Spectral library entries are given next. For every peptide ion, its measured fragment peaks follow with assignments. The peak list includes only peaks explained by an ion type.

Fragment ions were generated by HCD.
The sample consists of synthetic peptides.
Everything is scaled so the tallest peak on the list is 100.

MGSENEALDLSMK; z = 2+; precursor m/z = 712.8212
mz:102.055 int:12 [E immonium]
mz:104.053 int:71 [M immonium]
mz:129.102 int:89 [y1-H2O]
mz:130.086 int:25 [y1-NH3]
mz:147.113 int:53 [y1]
mz:161.074 int:15 [a2]
mz:189.068 int:54 [b2]
mz:189.086 int:16 [int. SE-CO]
mz:199.071 int:16 [int. SE-H2O]
mz:201.123 int:16 [int. LS]
mz:216.095 int:10 [int. EN-CO]
mz:217.081 int:27 [int. SE]
mz:226.081 int:15 [int. EN-H2O]
mz:229.119 int:14 [int. LD]
mz:244.093 int:43 [int. EN]
mz:258.090 int:30 [b3-H2O]
mz:276.101 int:27 [b3]
mz:278.152 int:35 [y2]
mz:300.154 int:26 [int. ALD]
mz:315.131 int:21 [int. NEA]
mz:365.184 int:78 [y3]
mz:387.135 int:16 [b4-H2O]
mz:460.256 int:13 [y4-H2O]
mz:478.270 int:100 [y4]
mz:502.157 int:10 [b5-NH3]
mz:593.297 int:65 [y5]
mz:706.378 int:50 [y6]
mz:777.416 int:72 [y7]
mz:888.452 int:11 [y8-H2O]
mz:906.465 int:33 [y8]
mz:1020.492 int:34 [y9]
mz:1293.605 int:18 [y12]
Estimated probability: 0.99